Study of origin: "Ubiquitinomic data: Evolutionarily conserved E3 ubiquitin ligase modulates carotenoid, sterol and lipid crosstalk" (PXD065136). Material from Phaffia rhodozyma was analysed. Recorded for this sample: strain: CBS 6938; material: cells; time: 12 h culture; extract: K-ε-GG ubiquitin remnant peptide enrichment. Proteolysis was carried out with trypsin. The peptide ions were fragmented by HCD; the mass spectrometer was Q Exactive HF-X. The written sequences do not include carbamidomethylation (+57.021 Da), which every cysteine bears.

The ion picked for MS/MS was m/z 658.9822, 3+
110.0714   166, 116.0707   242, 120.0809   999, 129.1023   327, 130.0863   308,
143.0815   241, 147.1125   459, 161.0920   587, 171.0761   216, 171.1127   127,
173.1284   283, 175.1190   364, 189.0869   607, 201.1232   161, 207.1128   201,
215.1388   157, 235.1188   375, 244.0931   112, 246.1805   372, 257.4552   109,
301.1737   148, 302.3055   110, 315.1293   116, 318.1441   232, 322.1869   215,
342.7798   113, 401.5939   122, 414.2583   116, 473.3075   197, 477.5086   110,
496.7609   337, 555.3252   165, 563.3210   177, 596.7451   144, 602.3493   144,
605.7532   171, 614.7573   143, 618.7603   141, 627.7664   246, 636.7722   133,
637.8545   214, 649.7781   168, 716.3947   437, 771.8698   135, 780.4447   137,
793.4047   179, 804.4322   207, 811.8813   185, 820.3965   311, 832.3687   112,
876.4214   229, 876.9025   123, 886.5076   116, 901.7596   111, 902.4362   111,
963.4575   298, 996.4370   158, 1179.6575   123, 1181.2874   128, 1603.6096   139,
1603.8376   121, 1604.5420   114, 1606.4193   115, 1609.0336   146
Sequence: TSFPHLNTNSCNENLVK
Assignment confidence: 0.99
Close rivals: none found
Modifications: only the fixed ones
Formula: C83H131N25O29S
Error: -0.9 ppm
Explained intensity: 48%
Cleavages seen: 10 of 16
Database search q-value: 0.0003
Source protein: RNA helicase (A0A0F7SW81)
Position in protein: 1255-1271
Measured neutral mass: 1973.925 Da
Order taken from the database: T1-S2, H5-N9, N14-L15
Peak labels:
110.0714   166 imm. H, 116.0707   242 unknown, 120.0809   999 imm. F, 129.1023   327 y1-H2O+, 130.0863   308 y1-NH3+,
143.0815   241 unknown, 147.1125   459 y1+, 161.0920   587 a2+, 171.0761   216 b2-H2O+, 171.1127   127 unknown,
173.1284   283 unknown, 175.1190   364 unknown, 189.0869   607 b2+, 201.1232   161 unknown, 207.1128   201 unknown,
215.1388   157 unknown, 235.1188   375 internal PH, 244.0931   112 internal NE, 246.1805   372 y2+, 257.4552   109 unknown,
301.1737   148 unknown, 302.3055   110 unknown, 315.1293   116 unknown, 318.1441   232 b3-H2O+, 322.1869   215 unknown,
342.7798   113 unknown, 401.5939   122 unknown, 414.2583   116 unknown, 473.3075   197 y4+, 477.5086   110 unknown,
496.7609   337 unknown, 555.3252   165 unknown, 563.3210   177 unknown, 596.7451   144 unknown, 602.3493   144 y5+,
605.7532   171 unknown, 614.7573   143 unknown, 618.7603   141 unknown, 627.7664   246 unknown, 636.7722   133 unknown,
637.8545   214 unknown, 649.7781   168 unknown, 716.3947   437 y6+, 771.8698   135 y13++, 780.4447   137 unknown,
793.4047   179 unknown, 804.4322   207 unknown, 811.8813   185 y14-NH3++, 820.3965   311 y14++, 832.3687   112 unknown,
876.4214   229 y7+, 876.9025   123 unknown, 886.5076   116 unknown, 901.7596   111 unknown, 902.4362   111 unknown,
963.4575   298 y8+, 996.4370   158 unknown, 1179.6575   123 unknown, 1181.2874   128 unknown, 1603.6096   139 unknown,
1603.8376   121 unknown, 1604.5420   114 unknown, 1606.4193   115 unknown, 1609.0336   146 unknown